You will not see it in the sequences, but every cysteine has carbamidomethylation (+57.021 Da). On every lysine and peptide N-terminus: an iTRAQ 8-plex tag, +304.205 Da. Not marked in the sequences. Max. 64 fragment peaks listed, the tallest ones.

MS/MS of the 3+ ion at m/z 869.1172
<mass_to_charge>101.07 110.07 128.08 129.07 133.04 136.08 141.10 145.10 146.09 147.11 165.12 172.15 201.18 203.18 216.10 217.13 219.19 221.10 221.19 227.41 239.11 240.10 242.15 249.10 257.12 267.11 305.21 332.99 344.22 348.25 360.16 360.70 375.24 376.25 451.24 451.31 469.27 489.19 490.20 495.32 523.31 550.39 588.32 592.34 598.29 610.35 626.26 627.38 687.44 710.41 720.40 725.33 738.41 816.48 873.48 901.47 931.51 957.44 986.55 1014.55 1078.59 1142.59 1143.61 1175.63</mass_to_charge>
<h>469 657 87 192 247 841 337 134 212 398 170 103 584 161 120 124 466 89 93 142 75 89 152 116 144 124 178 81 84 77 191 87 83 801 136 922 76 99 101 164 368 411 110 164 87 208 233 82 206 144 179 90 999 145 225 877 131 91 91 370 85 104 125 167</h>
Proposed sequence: AFSQYLQQCPFDEHVK
Confidence: 99%
Competing matches: none close
Modifications: only the fixed ones; Chemical formula: C104[13C]14H177N29[15N]2O33S; Calculated monoisotopic mass: 2604.3256 Da; Mass error: +1.6 ppm; Bonds covered: 13 of 15; Precursor neutral mass: 2604.330 Da; Cleavage: one end was not made by the enzyme; Residues the ladder does not order: Q7-C9
What each peak is:
ion	m/z
y1	451.31
y2	550.39
y3	687.44
y3++	344.22
y4	816.48
y5	931.51
y6	1078.59
y7	1175.63
y7++	588.32
b1	376.25
b2	523.31
b3	610.35
b4	738.41
b5	901.47
b6	1014.55
b3-H2O	592.34
b4-H2O	720.40
a1	348.25
a2	495.32
a4	710.41
a5	873.48
int(SQ)	216.10
int(EH-CO)	239.11
int(LQ)	242.15
int(EH-H2O)	249.10
int(QQ)	257.12
int(EH)	267.11
int(PFD)	360.16
int(PFDEH)	626.26
immonium Q	101.07
immonium H	110.07
immonium C(cam)	133.04
immonium Y	136.08
intact tag	305.21

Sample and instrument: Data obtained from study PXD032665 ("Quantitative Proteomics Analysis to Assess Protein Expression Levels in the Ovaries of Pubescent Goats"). organism=Capra hircus. Recorded for this sample: strain: Anhui white goat; material: ovary; itraq mix: prepubertal and pubertal ovaries. Proteolysis: trypsin. The measurements were made on Q Exactive HF.